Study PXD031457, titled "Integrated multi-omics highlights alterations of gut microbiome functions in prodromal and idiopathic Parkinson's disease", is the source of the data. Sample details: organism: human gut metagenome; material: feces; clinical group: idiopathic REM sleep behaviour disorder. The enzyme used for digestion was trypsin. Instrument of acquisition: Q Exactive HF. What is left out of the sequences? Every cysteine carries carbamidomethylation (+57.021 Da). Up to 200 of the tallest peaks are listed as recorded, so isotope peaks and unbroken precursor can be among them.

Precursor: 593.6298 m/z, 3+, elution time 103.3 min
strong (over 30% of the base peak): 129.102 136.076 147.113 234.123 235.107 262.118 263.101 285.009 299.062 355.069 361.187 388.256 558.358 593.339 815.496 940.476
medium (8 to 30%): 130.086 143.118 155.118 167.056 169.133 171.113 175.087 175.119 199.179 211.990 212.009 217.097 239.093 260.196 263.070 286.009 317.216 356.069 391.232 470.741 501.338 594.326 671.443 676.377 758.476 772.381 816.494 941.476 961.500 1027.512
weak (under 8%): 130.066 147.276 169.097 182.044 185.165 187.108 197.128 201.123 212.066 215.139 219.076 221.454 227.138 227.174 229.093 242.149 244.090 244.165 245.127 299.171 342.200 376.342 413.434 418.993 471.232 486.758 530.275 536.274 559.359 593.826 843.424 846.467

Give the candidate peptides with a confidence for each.
NFVMDNNEGSLGLAGLK
Confidence: high, 99%

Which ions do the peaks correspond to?
y(6) 558.358, a(2) 234.123, y(9) 815.496, b(3) 361.187, y(1) 147.113, y(1)-H2O 129.102, b(2) 262.118, y(4) 388.256, y(1)-NH3 130.086, y(7) 671.443, y(3) 317.216, y(9) 13C 816.494, y(8) 758.476, y(2) 260.196, y(5) 501.338, y(6) 13C 559.359, int GLAG 299.171, int GLA 242.149

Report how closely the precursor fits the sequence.
By calculation the m/z is 593.6296, which means an error of +0.4 ppm.